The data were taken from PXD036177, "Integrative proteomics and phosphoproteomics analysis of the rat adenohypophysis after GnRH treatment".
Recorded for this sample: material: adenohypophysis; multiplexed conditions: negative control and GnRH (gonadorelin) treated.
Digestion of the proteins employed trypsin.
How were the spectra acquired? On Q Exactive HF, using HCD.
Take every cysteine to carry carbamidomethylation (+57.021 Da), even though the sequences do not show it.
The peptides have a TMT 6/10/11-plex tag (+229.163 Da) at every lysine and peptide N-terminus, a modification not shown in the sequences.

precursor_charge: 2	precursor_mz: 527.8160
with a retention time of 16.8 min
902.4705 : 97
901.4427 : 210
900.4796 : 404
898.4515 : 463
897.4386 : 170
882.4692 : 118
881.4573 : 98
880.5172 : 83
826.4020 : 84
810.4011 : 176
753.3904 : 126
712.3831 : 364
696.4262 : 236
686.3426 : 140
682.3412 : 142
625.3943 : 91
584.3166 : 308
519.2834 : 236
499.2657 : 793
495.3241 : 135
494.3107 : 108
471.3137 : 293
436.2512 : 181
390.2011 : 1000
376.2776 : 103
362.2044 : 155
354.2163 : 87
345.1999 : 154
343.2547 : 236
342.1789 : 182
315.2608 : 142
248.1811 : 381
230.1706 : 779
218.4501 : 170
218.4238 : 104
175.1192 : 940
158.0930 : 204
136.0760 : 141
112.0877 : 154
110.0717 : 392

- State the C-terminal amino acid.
  Arginine, written R.

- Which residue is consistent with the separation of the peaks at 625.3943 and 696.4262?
  Taking the difference yields 71.0319, in agreement with alanine (A), residue mass 71.0371.

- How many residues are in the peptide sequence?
  The peptide has 8 residues.

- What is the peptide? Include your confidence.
  1) LQPGAPSR	0.99

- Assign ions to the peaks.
  112.09: imm(R-NH3), 158.09: y1-NH3, 175.12: y1, 230.17: tag ion, 315.26: a1, 342.18: y3-NH3, 343.25: b1, 471.31: b2, 584.32: y6, 625.39: b4, 696.43: b5, 712.38: y7, 880.52: b7

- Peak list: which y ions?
  y1, y6 and y7.

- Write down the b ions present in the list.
  b1, b2, b4, b5 and b7.

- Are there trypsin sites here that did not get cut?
  No site was missed.